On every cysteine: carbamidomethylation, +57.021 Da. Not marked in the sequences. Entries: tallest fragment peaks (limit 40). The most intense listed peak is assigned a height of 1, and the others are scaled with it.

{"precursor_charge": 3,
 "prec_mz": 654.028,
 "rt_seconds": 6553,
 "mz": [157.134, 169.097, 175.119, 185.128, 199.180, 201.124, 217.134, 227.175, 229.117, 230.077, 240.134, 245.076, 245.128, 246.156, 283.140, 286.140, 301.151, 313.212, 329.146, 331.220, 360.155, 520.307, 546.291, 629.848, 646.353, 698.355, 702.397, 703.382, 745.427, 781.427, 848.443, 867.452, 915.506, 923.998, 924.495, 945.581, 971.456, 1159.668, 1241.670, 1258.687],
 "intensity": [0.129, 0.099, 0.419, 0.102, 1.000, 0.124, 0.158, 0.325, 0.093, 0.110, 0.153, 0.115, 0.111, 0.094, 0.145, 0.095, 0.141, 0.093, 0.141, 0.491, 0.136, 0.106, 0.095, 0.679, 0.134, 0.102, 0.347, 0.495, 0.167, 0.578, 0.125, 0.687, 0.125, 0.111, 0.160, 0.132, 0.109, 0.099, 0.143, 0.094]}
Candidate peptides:
  LLGDGVFPAASPLYLDRR, 90%
Molecular formula: C90H142N24O25; Calculated mass: 1959.0578 Da; Explained intensity: 74%; Cleavages seen: 7 of 17; Organism: Ruegeria pomeroyi; Stretches of unproven order: G3-D4, G5-V6, P8-D16
Assignments:
internal PA: 169.097
y1: 175.119
a2: 199.180
internal LD-CO: 201.124
internal FP-CO: 217.134
b2: 227.175
internal LD: 229.117
internal GDG: 230.077
internal PAA: 240.134
internal FP: 245.128
internal LGD: 286.140
y2-H2O: 313.212
internal GDGV: 329.146
y2: 331.220
y11++: 629.848
y12++: 703.382
y14++: 781.427
y16++: 867.452
y7-NH3: 915.506
y17++: 923.998
y17++ M+1: 924.495
y11-NH3: 1241.670
y11: 1258.687

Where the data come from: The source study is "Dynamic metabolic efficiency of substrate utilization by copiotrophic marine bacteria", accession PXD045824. Species listed for the study: Alteromonas macleodii and Ruegeria pomeroyi DSS-3. Recorded for this sample: strain: DSS-3; material: cells; medium: glucose + acetate. Protease for the digest: trypsin. The instrument used was Orbitrap Fusion.